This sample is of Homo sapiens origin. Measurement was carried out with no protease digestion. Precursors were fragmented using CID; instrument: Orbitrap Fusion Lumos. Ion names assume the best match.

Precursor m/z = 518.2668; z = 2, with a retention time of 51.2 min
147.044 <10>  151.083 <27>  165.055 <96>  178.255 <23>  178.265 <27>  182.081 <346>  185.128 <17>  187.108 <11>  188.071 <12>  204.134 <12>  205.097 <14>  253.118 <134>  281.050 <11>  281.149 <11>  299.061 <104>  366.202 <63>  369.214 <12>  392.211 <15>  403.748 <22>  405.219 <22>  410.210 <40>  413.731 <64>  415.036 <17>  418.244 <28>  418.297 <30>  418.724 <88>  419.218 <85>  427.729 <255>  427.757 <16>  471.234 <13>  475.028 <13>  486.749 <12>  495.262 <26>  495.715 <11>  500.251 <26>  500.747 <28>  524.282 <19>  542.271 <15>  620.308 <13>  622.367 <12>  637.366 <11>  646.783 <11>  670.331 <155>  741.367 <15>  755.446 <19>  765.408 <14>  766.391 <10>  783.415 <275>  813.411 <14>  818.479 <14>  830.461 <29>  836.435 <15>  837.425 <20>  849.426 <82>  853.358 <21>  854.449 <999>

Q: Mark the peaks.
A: y1+ = 182.081 | y2+ = 253.118 | y3+ = 366.202 | y7+ = 849.426 | b2+ = 187.108 | b4+ = 471.234 | b5+ = 542.271 | b6+ = 670.331 | b7+ = 783.415 | b7++ = 392.211 | b8+ = 854.449 | b8++ = 427.729 | b7-H2O+ = 765.408 | b7-NH3+ = 766.391 | b8-H2O+ = 836.435 | b8-NH3+ = 837.425 | b8-H2O++ = 418.724 | b8-NH3++ = 419.218 | internal LA = 185.128

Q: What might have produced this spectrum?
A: SVFHAQLAY - near certain